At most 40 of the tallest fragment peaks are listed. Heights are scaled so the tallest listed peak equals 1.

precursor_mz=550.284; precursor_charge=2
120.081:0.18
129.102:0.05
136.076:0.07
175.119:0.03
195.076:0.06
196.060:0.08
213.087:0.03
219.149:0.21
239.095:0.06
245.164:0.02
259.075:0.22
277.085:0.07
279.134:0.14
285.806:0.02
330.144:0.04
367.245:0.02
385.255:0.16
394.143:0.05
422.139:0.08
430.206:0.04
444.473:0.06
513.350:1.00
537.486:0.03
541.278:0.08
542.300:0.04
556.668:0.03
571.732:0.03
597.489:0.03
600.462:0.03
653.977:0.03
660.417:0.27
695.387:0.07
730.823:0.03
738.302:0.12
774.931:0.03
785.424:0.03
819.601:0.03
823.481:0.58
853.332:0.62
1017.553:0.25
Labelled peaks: 513.35 y(4); 823.48 y(6); 660.42 y(5); 259.08 b(2)-H2O; 120.08 immonium F; 422.14 b(3)-H2O; 541.28 prec-H2O++; 136.08 immonium Y; 277.09 b(2); 129.10 y(1)-H2O; 213.09 b(2)-CH4SO; 367.25 int. PIR
Matches: {"EM[Oxidation]YFPIRK": 0.90}
PTMs: oxidation on M2; Bonds covered: 3 of 7; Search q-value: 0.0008; Order not shown by the fragments: E1-M2, P5-K8

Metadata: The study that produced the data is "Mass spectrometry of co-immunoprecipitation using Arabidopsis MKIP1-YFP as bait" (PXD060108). The sample was obtained from Arabidopsis thaliana. Conditions of this sample: strain: Col-0; extract: anti-YFP co-immunoprecipitate. Digestion was done with trypsin. Analysis was carried out on Q Exactive. Fragments with a clear isotope pattern were recalculated as singly charged ions.